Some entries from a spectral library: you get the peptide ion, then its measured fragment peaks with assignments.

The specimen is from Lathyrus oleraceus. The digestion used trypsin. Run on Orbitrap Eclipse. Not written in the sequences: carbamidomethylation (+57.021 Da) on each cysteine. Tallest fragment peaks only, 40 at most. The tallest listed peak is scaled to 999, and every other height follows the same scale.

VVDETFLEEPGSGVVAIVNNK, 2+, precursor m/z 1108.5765
[
171.149/86 a2
245.076/99 int. DE
261.156/165 y2
314.171/96 b3
328.114/185 int. DET-H2O
346.124/157 int. DET
358.171/82 y3-NH3
375.199/264 y3
398.203/159 int. PGSGV
427.183/138
445.195/76 int. VDET
474.267/390 y4
475.182/142
493.194/80 int. DETF
497.273/165 int. PGSGVV
526.252/104 b5-H2O
544.266/119 b5
568.310/233
574.251/106
587.352/207 y5
592.264/114
606.279/97
658.389/289 y6
673.319/128 b6-H2O
681.395/225
691.332/110 b6
705.348/96
757.459/170 y7
780.463/125
913.548/84 y9
1137.635/142 y12-NH3
1154.654/926 y12
1155.656/999 y12 13C
1266.686/115
1283.698/169 y13
1284.700/243 y13 13C
1395.726/77
1412.739/171 y14
1413.741/241 y14 13C
1526.825/167
]
ID confidence: very strong

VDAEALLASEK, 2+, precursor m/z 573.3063
[
84.044/67 imm E-H2O
102.055/68 imm E
129.066/60
129.102/70 y1-H2O
130.086/66 y1-NH3
147.113/138 y1
169.097/57
187.108/71 a2
196.144/148
197.128/427
214.155/289
215.103/125 b2
224.140/74
225.124/70
241.082/66
259.093/75
260.197/83
347.229/336
354.166/80
363.188/58 y3
434.225/78 y4
441.199/61
446.298/259
547.309/88 y5
559.382/94
564.320/999
646.415/320
660.394/80 y6
682.341/75
731.430/162 y7
757.446/60
775.457/287
781.409/70
850.432/75
860.472/77 y8
868.455/89
886.488/116
904.498/499
931.509/159 y9
1046.535/92 y10
]
ID confidence: very strong

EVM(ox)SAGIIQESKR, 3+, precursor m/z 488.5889
[
129.102/263
131.081/87
143.118/212
147.113/122
173.071/87
175.119/270 y1
183.113/567
201.123/522 a2
211.108/97 b2-H2O
216.098/157 int. SAG
235.075/168 int. M(ox)S
242.150/100 int. IQ
294.145/93
301.188/125
315.666/115 y5-NH3(2+)
329.182/108 int. SAGI
357.537/90
358.143/406 b3-H2O
380.720/351 y6(2+)
390.247/239 y3
427.165/184
437.261/95 y7(2+)
465.772/472 y8(2+)
501.289/273 y9(2+)
509.235/85
519.289/581 y4
535.801/145 y10-H2O(2+)
544.808/385 y10(2+)
561.339/273
573.233/119 b6-H2O
586.325/140 y11-CH4SO(2+)
607.284/199
618.324/172 y11(2+)
629.336/90 y5-H2O
630.323/216 y5-NH3
647.347/999 y5
760.430/989 y6
873.512/101 y7
930.534/329 y8
1001.569/90 y9
]
ID confidence: very strong